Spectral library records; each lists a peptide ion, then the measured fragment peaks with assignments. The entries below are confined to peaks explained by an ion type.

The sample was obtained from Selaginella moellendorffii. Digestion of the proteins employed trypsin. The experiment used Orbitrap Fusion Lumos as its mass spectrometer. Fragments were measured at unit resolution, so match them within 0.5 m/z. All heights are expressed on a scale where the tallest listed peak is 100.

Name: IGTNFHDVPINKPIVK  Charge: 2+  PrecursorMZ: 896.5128
[767.26, 52] [b7-H2O],
[884.64, 100] [b8],
[885.67, 34] [b8 isotope],
[887.32, 56] [precursor-H2O^2+],
[908.75, 23] [y8],
[909.79, 16] [y8 isotope]
Confidence in the match: very likely, 95%

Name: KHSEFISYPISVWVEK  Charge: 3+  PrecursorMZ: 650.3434
[479.51, 100] [y8^2+],
[496.78, 33] [b8^2+],
[561.16, 16] [y9^2+],
[629.51, 10] [b5],
[660.59, 14] [y5],
[742.62, 11] [b6],
[747.57, 29] [y6],
[748.55, 12] [y6 isotope],
[829.57, 9] [b7],
[860.75, 11] [y7],
[957.72, 73] [y8],
[958.72, 56] [y8 isotope],
[992.70, 44] [b8],
[993.68, 22] [b8 isotope]
Confidence in the match: near certain, 98%